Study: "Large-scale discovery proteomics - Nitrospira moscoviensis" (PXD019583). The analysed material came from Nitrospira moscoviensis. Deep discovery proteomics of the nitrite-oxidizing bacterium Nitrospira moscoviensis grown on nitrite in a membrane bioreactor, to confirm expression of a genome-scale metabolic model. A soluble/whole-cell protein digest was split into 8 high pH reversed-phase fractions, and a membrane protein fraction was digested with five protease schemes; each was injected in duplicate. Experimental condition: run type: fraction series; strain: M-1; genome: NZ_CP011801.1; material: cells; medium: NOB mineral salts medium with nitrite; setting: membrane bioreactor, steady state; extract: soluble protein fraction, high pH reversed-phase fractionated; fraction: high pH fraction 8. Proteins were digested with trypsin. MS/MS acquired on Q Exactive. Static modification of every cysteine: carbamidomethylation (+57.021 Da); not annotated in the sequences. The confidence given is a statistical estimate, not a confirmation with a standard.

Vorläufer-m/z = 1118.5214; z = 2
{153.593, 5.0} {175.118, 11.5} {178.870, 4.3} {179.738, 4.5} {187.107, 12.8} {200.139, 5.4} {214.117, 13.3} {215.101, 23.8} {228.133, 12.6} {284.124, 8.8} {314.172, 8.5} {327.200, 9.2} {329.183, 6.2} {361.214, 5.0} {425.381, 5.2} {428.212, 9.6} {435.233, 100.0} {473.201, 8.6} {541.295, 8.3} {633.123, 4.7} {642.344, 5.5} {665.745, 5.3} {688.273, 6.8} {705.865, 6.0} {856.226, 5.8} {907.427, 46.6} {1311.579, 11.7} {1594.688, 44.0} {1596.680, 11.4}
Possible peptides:
1) DVVNLTPADMCLPPYDPYR, probability 99%
Calculated monoisotopic mass: 2235.0340 Da; Explained intensity: 86%; Bond coverage: 9 of 18; From protein: Pyruvate:ferredoxin oxidoreductase alpha subunit (porA, A0A0K2G8Q9); Location: 204-222
Ion assignments: 175.118 = y1 | 187.107 = a2 | 200.139 = int. NL-CO | 214.117 = int. VN | 215.101 = b2 | 228.133 = int. NL | 284.124 = int. PAD | 314.172 = b3 | 327.200 = int. VNL | 329.183 = int. NLT | 428.212 = b4 | 435.233 = y3 | 473.201 = int. PPYD | 541.295 = b5 | 642.344 = b6 | 688.273 = int. PADMCL | 907.427 = y7 | 1311.579 = y10 | 1594.688 = y13